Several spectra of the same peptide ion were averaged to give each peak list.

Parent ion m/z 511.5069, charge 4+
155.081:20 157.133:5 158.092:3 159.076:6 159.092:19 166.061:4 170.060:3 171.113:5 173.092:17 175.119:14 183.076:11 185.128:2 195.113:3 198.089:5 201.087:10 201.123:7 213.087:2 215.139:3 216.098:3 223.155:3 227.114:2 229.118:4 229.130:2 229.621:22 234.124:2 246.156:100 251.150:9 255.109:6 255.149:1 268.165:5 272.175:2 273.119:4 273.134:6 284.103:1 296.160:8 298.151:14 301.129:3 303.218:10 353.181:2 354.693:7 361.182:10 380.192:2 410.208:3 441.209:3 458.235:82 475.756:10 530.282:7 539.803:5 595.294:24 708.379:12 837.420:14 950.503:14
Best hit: EALGT[+79.9663]NWLKLEIHPDAR (0.99)
Modifications: phosphorylation on T5
Elemental formula: C88H140N25O29P
Monoisotopic mass: 2041.9986 Da
Bonds covered: 10 of 16
Order taken from the database: E1-A2, L3-L8
Assignments:
157.133 int AL-CO
158.092 y1-NH3
159.092 imm W
171.113 int LG
173.092 a2
175.119 y1
183.076 b2-H2O
185.128 int AL
201.087 b2
213.087 int PD
223.155 int IH-CO
229.130 y2-NH3
229.621 y4++
246.156 y2
251.150 int IH
273.134 int NW-CO
296.160 b3-H2O
298.151 y5++
301.129 int NW
353.181 b4-H2O
354.693 y6++
361.182 y3
380.192 int EIH
410.208 y7-H2O++
441.209 y4-NH3
458.235 y4
475.756 y8++
539.803 y9++
595.294 y5
708.379 y6
837.420 y7
950.503 y8

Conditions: Species sampled: Escherichia coli. Peptides were fragmented with HCD.